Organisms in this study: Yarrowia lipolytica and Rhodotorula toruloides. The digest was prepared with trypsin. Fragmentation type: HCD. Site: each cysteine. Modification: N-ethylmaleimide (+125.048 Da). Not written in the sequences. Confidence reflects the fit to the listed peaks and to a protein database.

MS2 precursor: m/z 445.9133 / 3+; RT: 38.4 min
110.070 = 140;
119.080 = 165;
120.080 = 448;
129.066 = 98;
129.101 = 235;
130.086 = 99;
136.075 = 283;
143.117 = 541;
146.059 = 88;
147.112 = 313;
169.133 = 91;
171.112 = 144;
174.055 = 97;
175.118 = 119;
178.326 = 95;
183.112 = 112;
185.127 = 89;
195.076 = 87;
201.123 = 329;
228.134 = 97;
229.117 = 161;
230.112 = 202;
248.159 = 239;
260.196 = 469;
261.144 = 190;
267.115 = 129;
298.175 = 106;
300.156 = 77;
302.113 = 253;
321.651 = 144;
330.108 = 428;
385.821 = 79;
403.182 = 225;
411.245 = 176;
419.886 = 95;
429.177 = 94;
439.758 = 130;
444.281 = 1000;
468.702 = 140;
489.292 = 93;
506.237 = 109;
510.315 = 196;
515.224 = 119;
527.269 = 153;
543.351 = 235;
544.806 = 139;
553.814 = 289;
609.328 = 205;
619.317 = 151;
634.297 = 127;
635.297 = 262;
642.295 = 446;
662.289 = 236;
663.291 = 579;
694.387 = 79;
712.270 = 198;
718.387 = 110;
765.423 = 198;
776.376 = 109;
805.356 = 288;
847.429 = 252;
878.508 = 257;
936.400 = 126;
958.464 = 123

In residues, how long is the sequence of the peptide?
Residues: 11.

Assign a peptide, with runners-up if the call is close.
TQEVLAYRDIK
Certainty: 99%

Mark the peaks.
129.10: y1-H2O, 130.09: y1-NH3, 136.08: imm Y, 147.11: y1, 230.11: b2, 260.20: y2, 439.76: y7++, 489.29: y8++, 506.24: internal AYRD, 544.81: y9-H2O++, 553.81: y9++, 609.33: y10-NH3++, 694.39: y5, 765.42: y6, 878.51: y7

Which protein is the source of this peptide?
Mitochondrial import inner membrane translocase subunit TIM44 (RHTO0S_01e15258g, A0A061AEZ6, Rhodotorula toruloides), residues 412 to 422; number of other genes with the same peptide: 2.

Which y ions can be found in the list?
y1, y2, y5, y6, y7, y8 and y9.

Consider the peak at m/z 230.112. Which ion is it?
m/z 230.112 = b2; the first 2 residues (TQ), charge 1+.